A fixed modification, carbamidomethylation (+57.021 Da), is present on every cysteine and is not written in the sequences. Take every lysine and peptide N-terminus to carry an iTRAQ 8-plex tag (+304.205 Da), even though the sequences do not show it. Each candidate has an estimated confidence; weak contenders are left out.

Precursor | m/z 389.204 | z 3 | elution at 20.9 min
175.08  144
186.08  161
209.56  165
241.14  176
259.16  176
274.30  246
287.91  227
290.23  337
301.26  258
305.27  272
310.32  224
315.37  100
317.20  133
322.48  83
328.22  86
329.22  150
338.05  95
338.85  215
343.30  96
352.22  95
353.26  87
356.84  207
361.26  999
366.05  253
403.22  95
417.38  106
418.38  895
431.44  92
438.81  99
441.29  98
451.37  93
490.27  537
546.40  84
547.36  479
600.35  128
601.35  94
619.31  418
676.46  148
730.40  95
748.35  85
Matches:
1. LEEEADR | secure, 99%
Calculated monoisotopic mass: 1164.5929 Da; Matched intensity: 52%; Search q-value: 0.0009; Order not fixed by the main ion series: none
Labelled peaks:
* 175.08 = y1
* 290.23 = y2
* 310.32 = y5++
* 361.26 = y3
* 403.22 = b4++
* 418.38 = b1
* 438.81 = b5++
* 490.27 = y4
* 547.36 = b2
* 619.31 = y5
* 676.46 = b3
* 748.35 = y6

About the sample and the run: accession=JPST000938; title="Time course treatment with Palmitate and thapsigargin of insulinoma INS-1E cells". The sample was sourced from Rattus rattus. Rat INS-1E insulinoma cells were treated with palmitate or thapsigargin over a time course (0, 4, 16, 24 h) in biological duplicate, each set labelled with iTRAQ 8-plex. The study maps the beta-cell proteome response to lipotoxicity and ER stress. Experimental condition: material: INS-1E insulinoma cells; strain: INS-1E. The peptides come from proteins digested with trypsin. How were the spectra acquired? On LTQ Orbitrap Velos, using CID. Fragments were measured at unit resolution, so match them within 0.5 m/z.